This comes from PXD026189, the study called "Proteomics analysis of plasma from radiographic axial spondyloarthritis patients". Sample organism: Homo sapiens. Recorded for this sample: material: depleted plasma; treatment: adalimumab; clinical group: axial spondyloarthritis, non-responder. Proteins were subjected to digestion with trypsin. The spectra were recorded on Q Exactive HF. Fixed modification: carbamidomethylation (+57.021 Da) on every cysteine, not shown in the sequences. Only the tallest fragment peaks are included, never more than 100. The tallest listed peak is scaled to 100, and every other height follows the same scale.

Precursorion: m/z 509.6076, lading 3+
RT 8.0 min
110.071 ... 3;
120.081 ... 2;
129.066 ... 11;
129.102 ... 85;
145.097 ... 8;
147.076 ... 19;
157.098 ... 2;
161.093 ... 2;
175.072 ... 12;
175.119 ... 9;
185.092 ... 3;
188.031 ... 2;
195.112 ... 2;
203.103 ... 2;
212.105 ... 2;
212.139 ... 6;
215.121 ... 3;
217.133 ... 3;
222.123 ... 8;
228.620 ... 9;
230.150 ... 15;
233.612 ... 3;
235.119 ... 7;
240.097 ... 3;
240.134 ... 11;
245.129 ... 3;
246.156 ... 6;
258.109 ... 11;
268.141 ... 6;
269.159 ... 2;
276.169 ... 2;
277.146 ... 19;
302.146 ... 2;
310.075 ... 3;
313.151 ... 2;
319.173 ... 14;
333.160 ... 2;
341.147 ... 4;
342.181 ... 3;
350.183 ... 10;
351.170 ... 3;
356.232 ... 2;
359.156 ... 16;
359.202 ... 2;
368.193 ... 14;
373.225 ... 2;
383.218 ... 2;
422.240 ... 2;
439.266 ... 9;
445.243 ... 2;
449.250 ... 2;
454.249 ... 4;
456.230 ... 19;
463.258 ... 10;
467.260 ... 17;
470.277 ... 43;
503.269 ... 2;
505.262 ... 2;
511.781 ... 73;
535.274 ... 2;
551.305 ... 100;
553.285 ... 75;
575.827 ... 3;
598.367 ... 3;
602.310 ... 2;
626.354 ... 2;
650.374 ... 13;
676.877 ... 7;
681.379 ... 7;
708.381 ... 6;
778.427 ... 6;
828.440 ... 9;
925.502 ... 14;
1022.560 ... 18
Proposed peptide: SSTTKPPFKPHGSR
Certainty: firm, 99%
Other possibilities: none found
Formula: C67H107N21O20; Theoretical neutral mass: 1525.8001 Da; Precursor mass error: +0.6 ppm; Intensity explained: 57%; Bond coverage: 11 of 13; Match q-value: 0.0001; Protein: Histidine-rich glycoprotein (HRG, P04196); Organism: Homo sapiens; Precursor neutral mass: 1525.801 Da; Stretches of unproven order: G12-S13
Fragment annotation: 553.285: y5, 511.781: y9++, 470.277: int KPPF, 456.230: y4, 147.076: a2, 277.146: y5++, 1022.560: y9, 359.156: b4-H2O, 230.150: int TK, 925.502: y8, 319.173: y3, 175.072: b2, 258.109: b3-H2O, 463.258: y8++, 828.440: y7, 228.620: y4++, 175.119: y1, 235.119: int PH, 681.379: y6, 676.877: y12++, 212.139: int TK-H2O, 268.141: y5-H2O++, 454.249: y8-H2O++, 185.092: int TT-H2O, 110.071: imm H, 575.827: y10++, 245.129: int PF, 217.133: int PF-CO, 342.181: int PPF, 373.225: int PFK, 276.169: int FK, 535.274: y5-H2O, 120.081: imm F, 195.112: int PP, 503.269: y9-NH3++, 203.103: int TT, 505.262: b5, 626.354: y11++, 602.310: b6, 302.146: y3-NH3